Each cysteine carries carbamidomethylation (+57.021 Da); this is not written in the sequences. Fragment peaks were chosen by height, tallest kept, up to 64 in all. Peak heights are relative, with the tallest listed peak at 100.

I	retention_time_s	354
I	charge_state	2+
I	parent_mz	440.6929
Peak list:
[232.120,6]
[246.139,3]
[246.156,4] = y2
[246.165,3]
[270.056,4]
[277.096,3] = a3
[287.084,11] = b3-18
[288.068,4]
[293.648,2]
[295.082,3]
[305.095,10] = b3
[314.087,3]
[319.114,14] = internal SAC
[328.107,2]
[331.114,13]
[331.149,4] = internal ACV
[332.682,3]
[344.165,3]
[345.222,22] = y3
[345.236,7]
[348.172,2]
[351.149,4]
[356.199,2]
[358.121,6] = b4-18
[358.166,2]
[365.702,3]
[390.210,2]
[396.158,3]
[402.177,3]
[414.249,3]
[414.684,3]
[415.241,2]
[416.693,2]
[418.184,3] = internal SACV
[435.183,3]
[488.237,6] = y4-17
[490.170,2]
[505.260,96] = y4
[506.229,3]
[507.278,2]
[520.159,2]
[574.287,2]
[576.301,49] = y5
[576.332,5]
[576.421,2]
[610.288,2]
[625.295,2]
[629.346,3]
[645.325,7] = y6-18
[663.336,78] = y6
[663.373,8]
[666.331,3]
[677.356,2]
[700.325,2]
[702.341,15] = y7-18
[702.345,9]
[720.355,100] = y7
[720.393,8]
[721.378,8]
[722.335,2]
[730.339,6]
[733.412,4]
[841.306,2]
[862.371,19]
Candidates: {"CGSACVAR": "almost certain"}
Mods: only the fixed ones
Molecular formula: C32H57N13O12S2
Calculated monoisotopic mass: 879.3691 Da
Precursor mass error: +2.4 ppm
Bond coverage: 6 of 7
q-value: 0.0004
Cleavage: one end was not made by the enzyme
Order taken from the database: A7-R8

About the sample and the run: Source species: Arabidopsis thaliana. Sample details: material: seedlings; time: 10 days; extract: anti-GFP immunoprecipitation. The proteins had been digested by trypsin. The peptide ions were fragmented by CID; the mass spectrometer was timsTOF Pro.